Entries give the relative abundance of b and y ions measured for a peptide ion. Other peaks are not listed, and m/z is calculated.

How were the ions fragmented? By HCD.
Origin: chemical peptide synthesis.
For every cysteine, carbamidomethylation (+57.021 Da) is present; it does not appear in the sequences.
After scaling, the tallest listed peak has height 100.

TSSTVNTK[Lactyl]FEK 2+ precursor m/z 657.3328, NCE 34
147.113 [29] = y1
189.087 [47] = b2
276.119 [2] = b3
276.155 [8] = y2
423.224 [28] = y3
519.759 [3] = b9(2+)
563.293 [5] = y9(2+)
623.340 [20] = y4
724.388 [31] = y5
838.430 [100] = y6
937.499 [55] = y7
1038.547 [32] = y8
1125.579 [56] = y9
1212.611 [10] = y10

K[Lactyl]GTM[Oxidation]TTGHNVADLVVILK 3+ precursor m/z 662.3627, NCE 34
147.113 [70] = y1
187.144 [11] = y3(2+)
258.145 [44] = b2
260.197 [70] = y2
359.193 [40] = b3
373.281 [34] = y3
451.705 [18] = b8(2+)
472.349 [25] = y4
506.228 [6] = b4
508.727 [48] = b9(2+)
558.261 [23] = b10(2+)
571.418 [9] = y5
593.780 [12] = b11(2+)
610.872 [8] = y11(2+)
639.382 [4] = y12(2+)
651.293 [100] = b12(2+)
684.502 [10] = y6
707.835 [37] = b13(2+)
708.323 [40] = b6
740.430 [3] = y14(2+)
757.369 [10] = b14(2+)
799.529 [15] = y7
864.472 [7] = y16(2+)
870.566 [44] = y8
892.982 [17] = y17(2+)
902.404 [7] = b8
969.634 [20] = y9
1083.677 [24] = y10
1115.515 [5] = b10
1277.758 [6] = y12
1301.579 [7] = b12
1414.663 [7] = b13
1513.732 [6] = b14

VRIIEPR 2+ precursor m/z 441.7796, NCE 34
175.119 [38] = y1
256.177 [9] = b2
257.653 [7] = y4(2+)
272.172 [100] = y2
306.197 [1] = b5(2+)
369.261 [4] = b3
392.245 [2] = y6(2+)
401.214 [3] = y3
482.345 [9] = b4
514.298 [48] = y4
611.388 [53] = b5
627.382 [20] = y5
708.440 [2] = b6

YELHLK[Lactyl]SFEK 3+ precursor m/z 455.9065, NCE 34
147.113 [55] = y1
276.155 [16] = y2
293.113 [16] = b2
423.224 [17] = y3
480.761 [100] = y7(2+)
510.256 [48] = y4
537.303 [17] = y8(2+)
543.256 [11] = b4
601.824 [10] = y9(2+)
656.340 [7] = b5
710.372 [61] = y5
823.456 [82] = y6
960.515 [19] = y7

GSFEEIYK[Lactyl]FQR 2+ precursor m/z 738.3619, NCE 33
145.061 [2] = b2
175.119 [23] = y1
292.129 [6] = b3
303.178 [12] = y2
407.216 [2] = y5(2+)
421.172 [6] = b4
450.246 [30] = y3
528.280 [2] = y7(2+)
550.214 [6] = b5
650.362 [38] = y4
663.298 [1] = b6
813.425 [100] = y5
926.509 [56] = y6
1055.552 [61] = y7
1184.595 [31] = y8
1331.663 [3] = y9

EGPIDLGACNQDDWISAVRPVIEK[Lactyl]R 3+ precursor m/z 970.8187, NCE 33
175.119 [23] = y1
187.071 [8] = b2
284.124 [12] = b3
375.235 [44] = y2
397.208 [5] = b4
485.296 [2] = y7(2+)
504.278 [4] = y3
512.235 [9] = b5
534.830 [3] = y8(2+)
570.348 [6] = y9(2+)
613.864 [18] = y10(2+)
617.362 [2] = y4
625.319 [6] = b6
670.406 [7] = y11(2+)
682.341 [2] = b7
753.378 [4] = b8
763.446 [100] = y12(2+)
813.483 [19] = y6
820.960 [55] = y13(2+)
878.473 [16] = y14(2+)
942.502 [17] = y15(2+)
999.524 [35] = y16(2+)
1143.568 [54] = y19(2+)
1525.885 [3] = y12

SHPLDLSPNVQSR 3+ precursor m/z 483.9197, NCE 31
175.119 [100] = y1
225.098 [42] = b2
262.151 [5] = y2
302.164 [1] = y5(2+)
322.151 [14] = b3
332.177 [5] = b6(2+)
350.690 [44] = y6(2+)
390.210 [26] = y3
394.206 [3] = y7(2+)
435.235 [1] = b4
489.278 [18] = y4
508.262 [27] = y9(2+)
550.262 [19] = b5
603.321 [33] = y5
638.320 [1] = b12(2+)
663.346 [17] = b6
700.374 [30] = y6
750.378 [16] = b7
787.406 [6] = y7
1015.517 [1] = y9

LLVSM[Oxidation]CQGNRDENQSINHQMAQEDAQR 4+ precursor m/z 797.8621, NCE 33
175.119 [17] = y1
227.175 [100] = b2
326.244 [6] = b3
374.215 [40] = y3
413.276 [2] = b4
489.242 [11] = y4
607.273 [27] = y10(2+)
618.284 [11] = y5
664.294 [17] = y11(2+)
746.343 [11] = y6
764.352 [11] = y13(2+)
781.016 [9] = y20(3+)
817.380 [36] = y7
823.702 [6] = y21(3+)
828.381 [3] = y14(2+)
948.420 [63] = y8
1076.479 [39] = y9
1213.538 [17] = y10
1327.581 [18] = y11